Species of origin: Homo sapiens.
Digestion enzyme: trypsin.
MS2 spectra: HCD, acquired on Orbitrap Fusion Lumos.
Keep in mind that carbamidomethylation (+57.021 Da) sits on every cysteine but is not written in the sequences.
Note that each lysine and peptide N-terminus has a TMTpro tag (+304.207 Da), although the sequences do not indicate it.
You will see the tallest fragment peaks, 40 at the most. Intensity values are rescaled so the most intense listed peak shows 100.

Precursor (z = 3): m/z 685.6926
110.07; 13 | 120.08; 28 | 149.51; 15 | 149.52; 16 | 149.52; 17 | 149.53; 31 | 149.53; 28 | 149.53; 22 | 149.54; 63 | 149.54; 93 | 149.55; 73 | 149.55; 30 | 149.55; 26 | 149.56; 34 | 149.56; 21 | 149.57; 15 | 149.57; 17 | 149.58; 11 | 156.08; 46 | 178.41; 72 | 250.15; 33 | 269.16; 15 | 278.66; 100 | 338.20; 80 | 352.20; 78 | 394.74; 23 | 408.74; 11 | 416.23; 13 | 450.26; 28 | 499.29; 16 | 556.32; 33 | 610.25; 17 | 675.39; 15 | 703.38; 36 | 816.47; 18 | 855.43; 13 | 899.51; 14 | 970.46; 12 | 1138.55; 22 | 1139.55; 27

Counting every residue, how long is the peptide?
17 residues long.

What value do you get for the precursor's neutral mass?
Take the m/z, subtract 1.00728, multiply what remains by 3, and you get 2054.056 Da.

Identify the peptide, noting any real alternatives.
  GHGFITPADGGPDIFLH (prob. 0.99)

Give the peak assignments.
{"156.08": "y1", "269.16": "y2", "416.23": "y3", "855.43": "y8", "970.46": "y9", "1138.55": "y11", "499.29": "b2", "250.15": "b2²⁺", "556.32": "b3", "278.66": "b3²⁺", "703.38": "b4", "352.20": "b4²⁺", "816.47": "b5", "408.74": "b5²⁺", "899.51": "b6-H2O", "450.26": "b6-H2O²⁺", "675.39": "a4", "110.07": "imm. H", "120.08": "imm. F", "1139.55": "y11+i"}

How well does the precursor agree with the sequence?
The m/z should be 685.6921 in theory, so the error is +0.7 ppm.

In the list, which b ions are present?
b2, b3, b4 and b5.